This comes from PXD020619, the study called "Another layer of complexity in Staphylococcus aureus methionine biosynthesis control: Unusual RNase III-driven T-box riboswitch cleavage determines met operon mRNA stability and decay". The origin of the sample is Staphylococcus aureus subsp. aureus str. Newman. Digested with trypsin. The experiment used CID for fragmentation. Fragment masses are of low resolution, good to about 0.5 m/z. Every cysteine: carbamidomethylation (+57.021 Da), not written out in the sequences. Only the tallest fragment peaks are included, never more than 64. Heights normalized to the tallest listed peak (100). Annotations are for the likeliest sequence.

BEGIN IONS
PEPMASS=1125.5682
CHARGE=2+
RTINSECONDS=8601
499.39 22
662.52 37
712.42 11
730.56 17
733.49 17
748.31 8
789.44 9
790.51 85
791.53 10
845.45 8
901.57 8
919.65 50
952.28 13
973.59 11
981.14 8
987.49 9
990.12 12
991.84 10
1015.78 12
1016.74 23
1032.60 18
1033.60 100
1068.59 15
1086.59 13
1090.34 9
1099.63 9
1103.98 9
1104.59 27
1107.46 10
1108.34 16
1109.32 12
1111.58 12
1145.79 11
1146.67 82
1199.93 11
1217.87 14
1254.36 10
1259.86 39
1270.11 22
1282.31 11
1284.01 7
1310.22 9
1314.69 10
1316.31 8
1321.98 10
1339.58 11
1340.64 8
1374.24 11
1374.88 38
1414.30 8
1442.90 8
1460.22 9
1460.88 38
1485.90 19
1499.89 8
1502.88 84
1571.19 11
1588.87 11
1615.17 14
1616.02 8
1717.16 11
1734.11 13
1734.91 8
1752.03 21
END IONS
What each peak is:
m/z 1033.60: y9
m/z 790.51: y7
m/z 1502.88: y13
m/z 1146.67: y10
m/z 919.65: y8
m/z 1259.86: y11
m/z 1460.88: b13
m/z 1374.88: y12
m/z 662.52: y5
m/z 1104.59: b10
m/z 499.39: y4
m/z 1752.03: b16
m/z 1485.90: y13-NH3
m/z 730.56: b7-H2O
m/z 733.49: y6
m/z 1217.87: b11
m/z 1086.59: b10-H2O
m/z 990.12: y17++
m/z 1588.87: b15
m/z 973.59: b9-H2O
m/z 791.53: y7 isotope
m/z 1499.89: b14-H2O
m/z 1442.90: b13-H2O
m/z 901.57: y8-H2O
Peptide call: SLAFDTIQDILNEGAYSNLR(+10) (99%)
Mods: a heavy SILAC label on R20
Theoretical neutral mass: 2249.1203 Da
Mass error: +0.7 ppm
Backbone bonds with an ion: 11 of 19
Protein match: 16S rRNA (cytosine(967)-C(5))-methyltransferase (NWMN_1127, A0A0H3KCD6)
Protein's organism: Staphylococcus aureus